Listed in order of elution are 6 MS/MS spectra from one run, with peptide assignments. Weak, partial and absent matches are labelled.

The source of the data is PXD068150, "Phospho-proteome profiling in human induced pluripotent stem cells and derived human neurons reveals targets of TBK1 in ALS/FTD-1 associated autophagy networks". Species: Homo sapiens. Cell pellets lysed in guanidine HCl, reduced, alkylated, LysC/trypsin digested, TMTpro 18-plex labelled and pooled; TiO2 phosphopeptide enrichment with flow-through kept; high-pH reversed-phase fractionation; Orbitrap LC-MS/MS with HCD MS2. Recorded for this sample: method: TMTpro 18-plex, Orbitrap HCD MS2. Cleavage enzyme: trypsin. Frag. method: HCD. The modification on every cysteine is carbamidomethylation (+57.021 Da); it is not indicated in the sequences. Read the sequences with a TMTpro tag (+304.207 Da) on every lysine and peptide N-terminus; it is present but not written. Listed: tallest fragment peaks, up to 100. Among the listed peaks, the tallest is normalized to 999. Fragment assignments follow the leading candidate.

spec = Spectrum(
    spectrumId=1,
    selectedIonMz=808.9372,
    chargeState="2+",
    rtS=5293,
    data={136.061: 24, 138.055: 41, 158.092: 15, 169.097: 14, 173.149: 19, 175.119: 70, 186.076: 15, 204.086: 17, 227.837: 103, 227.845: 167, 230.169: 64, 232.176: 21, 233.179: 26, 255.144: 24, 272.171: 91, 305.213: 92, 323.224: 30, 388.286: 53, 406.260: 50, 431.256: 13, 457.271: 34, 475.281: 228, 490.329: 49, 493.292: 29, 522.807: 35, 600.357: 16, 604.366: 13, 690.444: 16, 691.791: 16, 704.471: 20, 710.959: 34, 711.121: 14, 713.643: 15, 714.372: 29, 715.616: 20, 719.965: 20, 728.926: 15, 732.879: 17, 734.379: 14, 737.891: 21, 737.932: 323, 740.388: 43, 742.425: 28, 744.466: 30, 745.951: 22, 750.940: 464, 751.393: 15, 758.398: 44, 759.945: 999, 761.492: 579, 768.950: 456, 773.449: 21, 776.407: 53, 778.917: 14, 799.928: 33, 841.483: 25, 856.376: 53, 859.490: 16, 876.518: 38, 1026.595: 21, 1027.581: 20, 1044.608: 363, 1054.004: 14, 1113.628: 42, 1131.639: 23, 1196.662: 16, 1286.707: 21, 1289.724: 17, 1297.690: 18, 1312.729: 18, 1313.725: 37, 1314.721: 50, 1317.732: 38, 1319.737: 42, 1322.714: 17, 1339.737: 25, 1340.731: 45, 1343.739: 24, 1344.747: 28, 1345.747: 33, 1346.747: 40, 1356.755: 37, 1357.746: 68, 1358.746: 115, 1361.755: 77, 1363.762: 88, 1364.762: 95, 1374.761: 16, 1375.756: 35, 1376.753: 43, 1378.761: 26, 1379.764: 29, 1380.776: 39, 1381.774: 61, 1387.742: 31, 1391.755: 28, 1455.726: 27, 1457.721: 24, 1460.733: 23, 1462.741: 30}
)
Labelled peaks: 175.119 -> y1 | 272.171 -> y2 | 704.471 -> y3 | 761.492 -> y4 | 876.518 -> y5 | 1044.608 -> y7 | 522.807 -> y7 2+ | 406.260 -> b1 | 856.376 -> b5 | 158.092 -> y1-NH3 | 255.144 -> y2-NH3 | 744.466 -> y4-NH3 | 859.490 -> y5-NH3 | 1026.595 -> y7-H2O | 1027.581 -> y7-NH3 | 1113.628 -> y8-H3PO4 | 475.281 -> b2-H3PO4 | 758.398 -> b5-H3PO4 | 759.945 -> parent-H3PO4 2+ | 799.928 -> parent-H2O 2+ | 169.097 -> PA internal | 490.329 -> GK internal | 773.449 -> PADGK internal | 305.213 -> whole tag
Top candidate: TS[Phospho]PADGKPR
Assignment confidence: 0.98
Modified residues: phosphorylation on S2; Mass error: +1.1 ppm; Bonds covered: 7 of 8; Species: Homo sapiens; Measured neutral mass: 1615.860 Da

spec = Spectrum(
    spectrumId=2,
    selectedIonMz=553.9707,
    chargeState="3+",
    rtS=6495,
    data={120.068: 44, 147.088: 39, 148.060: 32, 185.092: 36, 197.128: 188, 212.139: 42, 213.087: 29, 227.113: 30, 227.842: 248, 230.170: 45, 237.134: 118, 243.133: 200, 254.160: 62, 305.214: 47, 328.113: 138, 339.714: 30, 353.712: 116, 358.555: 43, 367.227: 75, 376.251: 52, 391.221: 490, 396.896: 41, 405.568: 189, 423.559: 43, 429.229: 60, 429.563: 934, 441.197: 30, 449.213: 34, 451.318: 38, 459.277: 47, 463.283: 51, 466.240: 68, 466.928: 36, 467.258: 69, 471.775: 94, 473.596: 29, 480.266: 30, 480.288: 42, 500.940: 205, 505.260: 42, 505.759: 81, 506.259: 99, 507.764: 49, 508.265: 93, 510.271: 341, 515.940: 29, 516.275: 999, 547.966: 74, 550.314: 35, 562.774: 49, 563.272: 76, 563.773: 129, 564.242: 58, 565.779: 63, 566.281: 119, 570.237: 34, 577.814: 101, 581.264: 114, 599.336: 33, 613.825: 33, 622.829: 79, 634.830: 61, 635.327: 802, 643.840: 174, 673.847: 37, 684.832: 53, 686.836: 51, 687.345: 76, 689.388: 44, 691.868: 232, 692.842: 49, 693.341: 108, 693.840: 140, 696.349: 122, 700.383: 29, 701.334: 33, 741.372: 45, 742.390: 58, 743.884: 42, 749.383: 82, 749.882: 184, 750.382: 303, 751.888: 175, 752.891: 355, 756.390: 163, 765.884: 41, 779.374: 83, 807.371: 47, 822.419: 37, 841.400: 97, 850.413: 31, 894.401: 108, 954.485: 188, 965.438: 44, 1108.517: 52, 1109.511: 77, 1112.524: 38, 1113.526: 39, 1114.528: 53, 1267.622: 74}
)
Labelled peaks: 701.334 -> y6 | 954.485 -> y8 | 376.251 -> b1 | 463.283 -> b2 | 550.314 -> b3 | 353.712 -> b4 2+ | 480.288 -> b6 2+ | 643.840 -> b9 2+ | 700.383 -> b10 2+ | 243.133 -> y2-H2O | 1267.622 -> y11-NH3 | 689.388 -> b4-NH3 | 471.775 -> b6-NH3 2+ | 577.814 -> b8-NH3 2+ | 634.830 -> b9-H2O 2+ | 635.327 -> b9-NH3 2+ | 691.868 -> b10-NH3 2+ | 756.390 -> b11-NH3 2+ | 547.966 -> parent-H2O 3+ | 328.113 -> PDD internal | 441.197 -> PDDL internal | 466.240 -> PRPD internal | 570.237 -> PDDLE internal | 581.264 -> PRPDD internal | 305.214 -> whole tag
Top candidate: ASSRPRPDDLEI
Assignment confidence: 0.99
Modified residues: only the fixed ones; Mass error: -0.6 ppm; Bonds covered: 7 of 11; Species: Homo sapiens; Measured neutral mass: 1658.890 Da

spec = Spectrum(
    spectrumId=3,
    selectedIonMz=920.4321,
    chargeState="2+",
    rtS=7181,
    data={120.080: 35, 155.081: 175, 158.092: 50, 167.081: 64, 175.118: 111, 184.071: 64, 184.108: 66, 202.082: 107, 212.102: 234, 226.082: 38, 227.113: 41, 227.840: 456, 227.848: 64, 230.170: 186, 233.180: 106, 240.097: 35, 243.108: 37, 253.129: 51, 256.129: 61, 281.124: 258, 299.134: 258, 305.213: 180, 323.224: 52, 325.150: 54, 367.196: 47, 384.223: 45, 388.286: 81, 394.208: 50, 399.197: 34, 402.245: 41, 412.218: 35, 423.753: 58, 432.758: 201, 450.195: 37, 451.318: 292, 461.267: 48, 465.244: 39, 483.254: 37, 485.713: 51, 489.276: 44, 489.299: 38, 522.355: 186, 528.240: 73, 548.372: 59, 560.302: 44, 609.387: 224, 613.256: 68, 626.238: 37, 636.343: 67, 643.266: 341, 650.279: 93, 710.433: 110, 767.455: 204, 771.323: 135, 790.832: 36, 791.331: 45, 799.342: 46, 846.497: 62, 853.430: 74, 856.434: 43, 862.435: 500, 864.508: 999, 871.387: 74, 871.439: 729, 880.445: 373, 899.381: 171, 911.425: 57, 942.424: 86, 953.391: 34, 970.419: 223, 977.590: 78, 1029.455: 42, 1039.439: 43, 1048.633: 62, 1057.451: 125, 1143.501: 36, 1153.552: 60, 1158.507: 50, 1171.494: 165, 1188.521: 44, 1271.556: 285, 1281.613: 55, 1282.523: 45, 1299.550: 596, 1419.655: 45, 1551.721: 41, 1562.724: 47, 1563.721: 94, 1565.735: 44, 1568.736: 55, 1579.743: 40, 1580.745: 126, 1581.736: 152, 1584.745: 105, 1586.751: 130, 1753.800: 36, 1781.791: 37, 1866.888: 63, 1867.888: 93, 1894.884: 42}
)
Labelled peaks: 175.118 -> y1 | 402.245 -> y4 | 489.276 -> y5 | 636.343 -> y6 | 1153.552 -> y11 | 1281.613 -> y12 | 158.092 -> y1-NH3 | 461.267 -> b2-H3PO4 | 871.439 -> parent-H3PO4 2+ | 911.425 -> parent-H2O 2+ | 120.080 -> Imm-F | 305.213 -> whole tag
Top candidate: S[Phospho]SQSSSQQFSGIGR
Assignment confidence: 0.50
Next best: SS[Phospho]QSSSQQFSGIGR - 0.40
Species: Homo sapiens; Measured neutral mass: 1838.850 Da

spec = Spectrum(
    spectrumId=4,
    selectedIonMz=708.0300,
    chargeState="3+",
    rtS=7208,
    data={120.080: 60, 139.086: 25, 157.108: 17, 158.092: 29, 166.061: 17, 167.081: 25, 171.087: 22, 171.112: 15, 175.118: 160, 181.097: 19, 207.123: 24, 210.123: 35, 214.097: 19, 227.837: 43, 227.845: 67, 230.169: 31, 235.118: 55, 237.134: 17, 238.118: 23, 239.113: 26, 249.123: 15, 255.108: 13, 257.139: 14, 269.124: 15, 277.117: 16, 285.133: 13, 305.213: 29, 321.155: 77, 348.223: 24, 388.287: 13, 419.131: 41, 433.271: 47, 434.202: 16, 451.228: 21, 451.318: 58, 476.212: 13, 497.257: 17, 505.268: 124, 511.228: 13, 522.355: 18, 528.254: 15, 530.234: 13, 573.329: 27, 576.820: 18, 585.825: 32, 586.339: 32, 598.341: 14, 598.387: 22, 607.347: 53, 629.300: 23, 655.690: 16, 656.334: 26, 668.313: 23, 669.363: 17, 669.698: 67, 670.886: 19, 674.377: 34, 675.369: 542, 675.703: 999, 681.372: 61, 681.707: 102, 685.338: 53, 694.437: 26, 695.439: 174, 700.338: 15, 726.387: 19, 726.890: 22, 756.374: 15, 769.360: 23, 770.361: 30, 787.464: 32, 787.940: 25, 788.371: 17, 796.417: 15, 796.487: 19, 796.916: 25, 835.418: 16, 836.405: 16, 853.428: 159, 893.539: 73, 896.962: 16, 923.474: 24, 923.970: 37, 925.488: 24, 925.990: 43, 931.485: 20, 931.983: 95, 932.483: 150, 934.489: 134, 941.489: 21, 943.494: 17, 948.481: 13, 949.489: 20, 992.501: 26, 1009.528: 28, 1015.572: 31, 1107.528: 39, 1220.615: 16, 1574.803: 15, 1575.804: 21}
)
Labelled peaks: 175.118 -> y1 | 451.228 -> y3 | 685.338 -> y5 | 756.374 -> y6 | 853.428 -> y7 | 1009.528 -> y8 | 505.268 -> y8 2+ | 726.387 -> y12 2+ | 433.271 -> b1 | 157.108 -> y1-H2O | 158.092 -> y1-NH3 | 434.202 -> y3-NH3 | 668.313 -> y5-NH3 | 835.418 -> y7-H2O | 836.405 -> y7-NH3 | 992.501 -> y8-NH3 | 1107.528 -> y9-NH3 | 1220.615 -> y10-NH3 | 796.417 -> y14-H3PO4 2+ | 573.329 -> b3-H3PO4 | 674.377 -> b4-H3PO4 | 787.464 -> b5-H3PO4 | 1015.572 -> b7-H3PO4 | 586.339 -> b8-H3PO4 2+ | 925.488 -> b14-H3PO4 2+ | 675.369 -> parent-H3PO4 3+ | 511.228 -> PHFE internal | 120.080 -> Imm-F | 305.213 -> whole tag | 675.703 -> parent-H3PO4 3+ 13C | 726.890 -> y12 2+ 13C | 796.916 -> y14-H3PO4 2+ 13C | 925.990 -> b14-H3PO4 2+ 13C
Top candidate: QAS[Phospho]TLIDRPAPHFER
Assignment confidence: 0.95
Modified residues: phosphorylation on S3; Mass error: -0.5 ppm; Bonds covered: 8 of 14; Species: Homo sapiens; Measured neutral mass: 2121.068 Da

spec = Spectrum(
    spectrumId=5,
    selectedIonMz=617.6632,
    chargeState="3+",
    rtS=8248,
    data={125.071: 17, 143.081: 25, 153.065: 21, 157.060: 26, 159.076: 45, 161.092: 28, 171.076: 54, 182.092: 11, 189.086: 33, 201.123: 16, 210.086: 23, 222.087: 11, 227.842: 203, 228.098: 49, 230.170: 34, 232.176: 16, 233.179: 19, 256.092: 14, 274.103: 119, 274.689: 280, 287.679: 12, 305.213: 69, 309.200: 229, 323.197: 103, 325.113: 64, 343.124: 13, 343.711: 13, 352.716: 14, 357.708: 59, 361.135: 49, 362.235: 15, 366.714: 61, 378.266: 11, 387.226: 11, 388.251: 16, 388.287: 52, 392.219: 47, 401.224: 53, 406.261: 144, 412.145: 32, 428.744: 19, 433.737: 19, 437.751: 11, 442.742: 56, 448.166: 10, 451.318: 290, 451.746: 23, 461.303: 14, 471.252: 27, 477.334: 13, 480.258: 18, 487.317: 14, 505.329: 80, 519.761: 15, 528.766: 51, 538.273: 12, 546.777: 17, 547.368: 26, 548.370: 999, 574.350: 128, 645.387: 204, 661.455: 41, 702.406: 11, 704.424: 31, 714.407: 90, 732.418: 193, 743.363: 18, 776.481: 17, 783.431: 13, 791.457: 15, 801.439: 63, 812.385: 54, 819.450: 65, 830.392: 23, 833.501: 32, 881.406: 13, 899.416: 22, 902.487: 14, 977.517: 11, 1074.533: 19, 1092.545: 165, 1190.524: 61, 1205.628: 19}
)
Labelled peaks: 451.318 -> y1 | 548.370 -> y2 | 274.689 -> y2 2+ | 661.455 -> y3 | 776.481 -> y4 | 833.501 -> y5 | 406.261 -> b1 | 505.329 -> b2 | 743.363 -> b4 | 830.392 -> b5 | 1190.524 -> b9 | 487.317 -> b2-H2O | 574.350 -> b3-H3PO4 | 645.387 -> b4-H3PO4 | 732.418 -> b5-H3PO4 | 812.385 -> b5-H2O | 819.450 -> b6-H3PO4 | 899.416 -> b6-H2O | 977.517 -> b8-H3PO4 | 1092.545 -> b9-H3PO4 | 1205.628 -> b10-H3PO4 | 378.266 -> a1 | 477.334 -> a2 | 159.076 -> AS internal | 161.092 -> ST-CO internal | 171.076 -> ST-H2O internal | 189.086 -> ST internal | 256.092 -> TGD-H2O internal | 274.103 -> TGD internal | 361.135 -> STGD internal | 305.213 -> whole tag
Top candidate: TVS[Phospho]ASSTGDLPK
Assignment confidence: 0.99
Modified residues: phosphorylation on S3; Mass error: -0.3 ppm; Bonds covered: 9 of 11; Species: Homo sapiens; Measured neutral mass: 1849.968 Da

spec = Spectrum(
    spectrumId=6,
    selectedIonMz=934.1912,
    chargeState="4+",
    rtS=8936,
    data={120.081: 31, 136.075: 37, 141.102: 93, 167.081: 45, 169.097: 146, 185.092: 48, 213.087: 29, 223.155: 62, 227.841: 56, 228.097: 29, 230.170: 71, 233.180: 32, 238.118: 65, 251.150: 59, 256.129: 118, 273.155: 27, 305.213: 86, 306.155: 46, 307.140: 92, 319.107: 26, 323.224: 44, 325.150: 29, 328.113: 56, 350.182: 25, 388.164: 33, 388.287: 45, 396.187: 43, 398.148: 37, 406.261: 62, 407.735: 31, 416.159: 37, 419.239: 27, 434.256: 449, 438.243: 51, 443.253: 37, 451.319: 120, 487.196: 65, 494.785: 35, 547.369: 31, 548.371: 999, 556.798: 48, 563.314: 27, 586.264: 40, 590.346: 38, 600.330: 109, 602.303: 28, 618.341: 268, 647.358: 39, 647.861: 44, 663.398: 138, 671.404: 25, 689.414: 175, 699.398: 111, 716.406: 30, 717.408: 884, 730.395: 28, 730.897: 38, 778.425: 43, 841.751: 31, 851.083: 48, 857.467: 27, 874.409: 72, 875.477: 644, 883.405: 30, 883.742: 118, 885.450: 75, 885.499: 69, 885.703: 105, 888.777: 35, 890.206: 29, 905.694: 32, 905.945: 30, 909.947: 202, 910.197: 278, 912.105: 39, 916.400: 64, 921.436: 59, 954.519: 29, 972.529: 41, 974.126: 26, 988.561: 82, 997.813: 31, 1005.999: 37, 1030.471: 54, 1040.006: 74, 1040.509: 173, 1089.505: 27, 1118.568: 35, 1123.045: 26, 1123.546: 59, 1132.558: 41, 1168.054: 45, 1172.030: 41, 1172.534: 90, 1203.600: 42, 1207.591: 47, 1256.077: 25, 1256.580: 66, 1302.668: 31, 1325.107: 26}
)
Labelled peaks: 451.319 -> y1 | 548.371 -> y2 | 663.398 -> y3 | 778.425 -> y4 | 875.477 -> y5 | 438.243 -> y5 2+ | 988.561 -> y6 | 494.785 -> y6 2+ | 563.314 -> y7 2+ | 647.358 -> y9 2+ | 434.256 -> b1 | 618.341 -> b3 | 717.408 -> b4 | 885.499 -> b6 | 972.529 -> b7 | 1132.558 -> b8 | 1203.600 -> b9 | 1302.668 -> b10 | 857.467 -> y5-H2O | 730.395 -> y11-H3PO4 2+ | 600.330 -> b3-H2O | 699.398 -> b4-H2O | 954.519 -> b7-H2O | 1040.006 -> b17-H3PO4 2+ | 1172.030 -> b19-H3PO4 2+ | 1256.077 -> b21-H3PO4 2+ | 406.261 -> a1 | 590.346 -> a3 | 689.414 -> a4 | 141.102 -> PA-CO internal | 167.081 -> PS-H2O internal | 169.097 -> PA internal | 185.092 -> PS internal | 213.087 -> PD internal | 223.155 -> HL-CO internal | 238.118 -> PAS-H2O internal | 251.150 -> HL internal | 256.129 -> PAS internal | 306.155 -> PAH internal | 319.107 -> ASC internal | 328.113 -> PDD internal | 416.159 -> PASC internal | 419.239 -> PAHL internal | 487.196 -> PASCA internal | 586.264 -> PASCAV internal | 136.075 -> Imm-Y | 305.213 -> whole tag | 647.861 -> y9 2+ 13C | 730.897 -> y11-H3PO4 2+ 13C | 1040.509 -> b17-H3PO4 2+ 13C | 1172.534 -> b19-H3PO4 2+ 13C | 1256.580 -> b21-H3PO4 2+ 13C
Top candidate: EPSVPASCAVSATYERS[Phospho]PS[Phospho]PAHLPDDPK
Assignment confidence: 0.75
Next best: EPSVPASCAVS[Phospho]ATYERSPS[Phospho]PAHLPDDPK - 0.10; EPSVPASCAVSAT[Phospho]YERSPS[Phospho]PAHLPDDPK - 0.05
Species: Homo sapiens; Measured neutral mass: 3732.736 Da